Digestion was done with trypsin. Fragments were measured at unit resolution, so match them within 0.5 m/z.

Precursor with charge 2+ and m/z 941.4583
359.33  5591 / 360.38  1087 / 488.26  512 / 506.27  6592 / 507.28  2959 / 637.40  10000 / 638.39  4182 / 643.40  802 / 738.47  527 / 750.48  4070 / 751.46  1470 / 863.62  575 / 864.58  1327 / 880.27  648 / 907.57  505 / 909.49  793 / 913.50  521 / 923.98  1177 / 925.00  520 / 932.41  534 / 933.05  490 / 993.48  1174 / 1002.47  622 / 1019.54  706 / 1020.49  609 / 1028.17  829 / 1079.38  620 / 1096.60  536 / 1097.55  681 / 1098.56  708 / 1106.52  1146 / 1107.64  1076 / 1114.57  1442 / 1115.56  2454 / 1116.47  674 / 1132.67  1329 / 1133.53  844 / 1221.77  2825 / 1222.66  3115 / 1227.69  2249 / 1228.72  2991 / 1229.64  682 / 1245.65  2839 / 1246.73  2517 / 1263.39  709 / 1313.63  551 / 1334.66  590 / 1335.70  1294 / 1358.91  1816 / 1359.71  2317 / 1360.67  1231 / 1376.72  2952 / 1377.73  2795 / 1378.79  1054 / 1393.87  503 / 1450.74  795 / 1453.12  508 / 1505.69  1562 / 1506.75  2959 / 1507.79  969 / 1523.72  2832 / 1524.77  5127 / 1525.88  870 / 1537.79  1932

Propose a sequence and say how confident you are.
MTISDIDNELIMFPSR
Confidence in the match: firm, 99%

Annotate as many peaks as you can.
359.33 -> y3, 506.27 -> y4, 637.40 -> y5, 750.48 -> y6, 863.62 -> y7, 1106.52 -> y9, 1221.77 -> y10, 1334.66 -> y11, 1019.54 -> b9, 1132.67 -> b10, 1245.65 -> b11, 1376.72 -> b12, 1523.72 -> b13, 643.40 -> b6-H2O, 1002.47 -> b9-NH3, 1114.57 -> b10-H2O, 1115.56 -> b10-NH3, 1227.69 -> b11-H2O, 1228.72 -> b11-NH3, 1359.71 -> b12-NH3, 1505.69 -> b13-H2O, 1506.75 -> b13-NH3, 360.38 -> y3 isotope, 507.28 -> y4 isotope, 638.39 -> y5 isotope, 751.46 -> y6 isotope, 1116.47 -> b10-NH3 isotope, 1133.53 -> b10 isotope, 1229.64 -> b11-NH3 isotope, 1246.73 -> b11 isotope, 1360.67 -> b12-NH3 isotope, 1377.73 -> b12 isotope, 1507.79 -> b13-NH3 isotope

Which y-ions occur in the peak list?
y3, y4, y5, y6, y7, y9, y10 and y11.